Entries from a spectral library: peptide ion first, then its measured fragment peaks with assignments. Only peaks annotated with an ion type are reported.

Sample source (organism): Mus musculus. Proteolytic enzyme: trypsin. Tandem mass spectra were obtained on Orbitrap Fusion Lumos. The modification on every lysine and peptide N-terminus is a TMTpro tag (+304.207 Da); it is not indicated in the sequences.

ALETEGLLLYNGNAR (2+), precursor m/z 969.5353
175.12 → 32 y1
305.21 → 37 cleaved tag
348.26 → 25 a1
376.25 → 100 b1
417.22 → 14 y4
489.34 → 29 b2
514.24 → 18 y5-NH3
618.37 → 20 b3
677.30 → 13 y6-NH3
694.33 → 25 y6
807.41 → 27 y7
848.47 → 13 b5
905.49 → 51 b6
920.50 → 19 y8
960.53 → 13 prec-H2O++
990.58 → 13 a7
1018.57 → 35 b7
1090.60 → 78 y10
1131.66 → 32 b8
1219.65 → 26 y11
1320.69 → 50 y12
1449.73 → 31 y13
1562.82 → 42 y14
Probability correct: 0.99

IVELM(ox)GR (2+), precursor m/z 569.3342
112.09 → 15 immonium R-NH3
158.09 → 32 y1-NH3
175.12 → 91 y1
215.11 → 23 y2-NH3
232.14 → 32 y2
305.21 → 53 cleaved tag
315.18 → 9 y3-CH4SO
390.30 → 44 a1
418.30 → 74 b1
428.26 → 56 y4-CH4SO
489.37 → 20 a2
492.26 → 18 y4
517.37 → 44 b2
557.30 → 15 y5-CH4SO
560.33 → 8 prec-H2O++
618.42 → 22 a3
646.41 → 100 b3
656.37 → 37 y6-CH4SO
720.37 → 10 y6
731.50 → 19 a4
759.49 → 50 b4
Probability correct: 0.99

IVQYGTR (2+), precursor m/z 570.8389
112.09 → 9 immonium R-NH3
136.08 → 34 immonium Y
158.09 → 37 y1-NH3
175.12 → 97 y1
221.09 → 5 internal-YG
228.13 → 17 internal-VQ
259.14 → 22 y2-NH3
264.13 → 6 internal-QY-CO
276.17 → 9 y2
292.13 → 6 internal-QY
305.21 → 31 cleaved tag
316.16 → 34 y3-NH3
333.19 → 18 y3
390.30 → 37 a1
391.20 → 7 internal-VQY
418.30 → 93 b1
479.22 → 36 y4-NH3
496.25 → 23 y4
517.37 → 75 b2
607.28 → 15 y5-NH3
617.43 → 11 a3
624.31 → 18 y5
645.42 → 100 b3
706.35 → 6 y6-NH3
723.38 → 57 y6
780.49 → 14 a4
808.49 → 28 b4
865.51 → 28 b5
Probability correct: 0.99

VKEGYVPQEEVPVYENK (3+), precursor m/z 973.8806
136.08 → 6 immonium Y
169.13 → 16 internal-VP-CO
197.13 → 8 internal-VP
226.12 → 17 internal-PQ
305.21 → 23 cleaved tag
355.16 → 14 internal-PQE
360.19 → 6 internal-YVP
404.28 → 15 b1
451.32 → 30 y1
484.20 → 24 internal-PQEE
511.83 → 9 b4++
565.36 → 30 y2
583.27 → 7 internal-PQEEV
694.41 → 21 y3
755.45 → 12 b8++
857.47 → 44 y4
934.02 → 6 b11++
956.54 → 12 y5
965.63 → 9 b3
1022.65 → 8 b4
1035.58 → 5 y6-H2O
1053.59 → 88 y6
1157.72 → 34 a5
1185.71 → 86 b5
1256.79 → 31 a6
1284.78 → 100 b6
1635.85 → 10 y11
1638.94 → 17 b9
1767.97 → 31 b10
Probability correct: 0.99